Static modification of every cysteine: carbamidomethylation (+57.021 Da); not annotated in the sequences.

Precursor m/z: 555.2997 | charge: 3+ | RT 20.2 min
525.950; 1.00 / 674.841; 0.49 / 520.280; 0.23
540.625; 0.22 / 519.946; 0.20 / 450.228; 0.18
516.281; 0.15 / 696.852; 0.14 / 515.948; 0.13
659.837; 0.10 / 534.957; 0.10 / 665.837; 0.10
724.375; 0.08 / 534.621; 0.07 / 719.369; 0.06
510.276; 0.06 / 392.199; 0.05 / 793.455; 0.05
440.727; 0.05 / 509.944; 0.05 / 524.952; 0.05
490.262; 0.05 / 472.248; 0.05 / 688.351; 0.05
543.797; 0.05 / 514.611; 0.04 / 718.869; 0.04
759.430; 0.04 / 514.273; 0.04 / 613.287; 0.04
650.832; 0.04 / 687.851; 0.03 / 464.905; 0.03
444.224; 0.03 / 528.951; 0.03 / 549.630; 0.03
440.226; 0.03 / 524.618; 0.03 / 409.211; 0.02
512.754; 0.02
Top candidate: KVPQVSTPTLVEVSR, carrying an aluminium ion in place of three protons (+23.958 Da) at an undetermined site
Probability: 30%
Peak identities: precursor-NH3+++ = 549.630; y5+ = 613.287; y13++ = 718.869; y13++ iso1 = 719.369

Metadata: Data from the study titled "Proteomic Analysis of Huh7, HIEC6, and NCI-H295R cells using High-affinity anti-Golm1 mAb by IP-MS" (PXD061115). The sample was sourced from Homo sapiens. Protease: trypsin. Data acquired on Bruker Daltonics timsTOF series.